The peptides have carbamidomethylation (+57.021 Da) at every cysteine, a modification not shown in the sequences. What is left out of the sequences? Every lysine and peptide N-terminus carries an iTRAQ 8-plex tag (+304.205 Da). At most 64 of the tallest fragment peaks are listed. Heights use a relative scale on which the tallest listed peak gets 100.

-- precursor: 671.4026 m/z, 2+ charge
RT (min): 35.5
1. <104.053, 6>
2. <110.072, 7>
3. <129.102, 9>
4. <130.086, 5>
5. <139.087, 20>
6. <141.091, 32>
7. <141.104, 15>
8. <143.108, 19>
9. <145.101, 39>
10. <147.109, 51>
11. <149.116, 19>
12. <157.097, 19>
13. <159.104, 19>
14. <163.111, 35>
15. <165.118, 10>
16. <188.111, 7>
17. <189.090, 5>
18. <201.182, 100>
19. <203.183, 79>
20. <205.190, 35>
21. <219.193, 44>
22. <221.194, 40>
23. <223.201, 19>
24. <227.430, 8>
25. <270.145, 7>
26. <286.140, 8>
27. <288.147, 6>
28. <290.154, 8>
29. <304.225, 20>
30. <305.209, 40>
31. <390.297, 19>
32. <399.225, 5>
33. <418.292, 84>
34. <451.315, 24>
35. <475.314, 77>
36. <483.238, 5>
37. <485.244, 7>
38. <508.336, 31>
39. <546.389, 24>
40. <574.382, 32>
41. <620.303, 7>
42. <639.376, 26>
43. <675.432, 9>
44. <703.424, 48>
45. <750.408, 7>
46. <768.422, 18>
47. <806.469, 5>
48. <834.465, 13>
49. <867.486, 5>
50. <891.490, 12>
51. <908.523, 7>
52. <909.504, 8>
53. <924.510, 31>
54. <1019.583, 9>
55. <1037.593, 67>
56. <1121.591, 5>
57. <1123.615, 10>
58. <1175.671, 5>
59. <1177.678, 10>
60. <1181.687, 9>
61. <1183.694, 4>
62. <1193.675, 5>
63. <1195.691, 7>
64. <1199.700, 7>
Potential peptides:
1. LGVEMGK	high
Chemical formula: C45[13C]14H104N14[15N]2O16S; Precursor error: -3.0 ppm; Bond coverage: 6 of 6; Observed mass: 1340.791 Da; Stretches of unproven order: none
Assignments: 104.053 is imm. M | 286.140 is internal GVE | 305.209 is intact tag | 390.297 is a1 | 418.292 is b1 | 451.315 is y1 | 475.314 is b2 | 508.336 is y2 | 546.389 is a3 | 574.382 is b3 | 639.376 is y3 | 675.432 is a4 | 703.424 is b4 | 750.408 is y4-H2O | 768.422 is y4 | 806.469 is a5 | 834.465 is b5 | 867.486 is y5 | 891.490 is b6 | 924.510 is y6

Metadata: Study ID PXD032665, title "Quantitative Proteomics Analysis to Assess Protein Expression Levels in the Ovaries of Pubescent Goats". The material is from Capra hircus. Sample conditions: strain: Anhui white goat; material: ovary; itraq mix: prepubertal and pubertal ovaries. The sample was digested using trypsin. Tandem mass spectra were obtained on Q Exactive HF.